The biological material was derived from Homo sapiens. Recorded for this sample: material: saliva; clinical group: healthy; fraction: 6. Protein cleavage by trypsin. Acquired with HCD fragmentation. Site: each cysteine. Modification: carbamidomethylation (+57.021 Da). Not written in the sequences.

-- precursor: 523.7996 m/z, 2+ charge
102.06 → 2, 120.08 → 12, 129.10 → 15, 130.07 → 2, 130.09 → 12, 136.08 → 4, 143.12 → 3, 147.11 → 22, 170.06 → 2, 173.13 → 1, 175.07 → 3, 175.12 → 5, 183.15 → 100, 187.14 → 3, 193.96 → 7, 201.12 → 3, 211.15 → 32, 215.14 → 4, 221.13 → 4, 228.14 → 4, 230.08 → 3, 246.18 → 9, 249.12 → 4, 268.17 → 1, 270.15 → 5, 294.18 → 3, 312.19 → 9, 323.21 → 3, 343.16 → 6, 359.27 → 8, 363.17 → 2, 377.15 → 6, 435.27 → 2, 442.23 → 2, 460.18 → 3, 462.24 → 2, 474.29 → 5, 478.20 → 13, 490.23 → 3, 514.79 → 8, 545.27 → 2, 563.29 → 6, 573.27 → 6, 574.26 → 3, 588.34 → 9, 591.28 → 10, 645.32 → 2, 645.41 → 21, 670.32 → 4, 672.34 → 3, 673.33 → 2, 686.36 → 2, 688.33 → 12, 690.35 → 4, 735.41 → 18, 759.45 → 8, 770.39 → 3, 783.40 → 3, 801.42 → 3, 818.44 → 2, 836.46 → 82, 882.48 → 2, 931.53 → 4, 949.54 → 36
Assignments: 147.11 is y1 | 246.18 is y2 | 359.27 is y3 | 474.29 is y4 | 588.34 is y5 | 735.41 is y6 | 836.46 is y7 | 949.54 is y8 | 211.15 is b2 | 312.19 is b3 | 688.33 is b6 | 801.42 is b7 | 129.10 is y1-H2O | 130.09 is y1-NH3 | 818.44 is y7-H2O | 931.53 is y8-H2O | 294.18 is b3-H2O | 670.32 is b6-H2O | 783.40 is b7-H2O | 882.48 is b8-H2O | 183.15 is a2 | 514.79 is precursor-H2O++ | 187.14 is LT-CO internal | 215.14 is LT internal | 221.13 is TF-CO internal | 230.08 is ND internal | 249.12 is TF internal | 343.16 is NDL internal | 363.17 is TFN internal | 377.15 is FND internal | 442.23 is NDLV internal | 478.20 is TFND internal | 490.23 is FNDL internal | 120.08 is Imm-F
Suggested sequence: PLTFNDLVK
Chance of being right: 0.99
Molecular formula: C49H79N11O14 | Calculated mass: 1045.5808 Da | Precursor mass error: +3.7 ppm | Species: Homo sapiens | Measured neutral mass: 1045.585 Da | Order taken from the database: none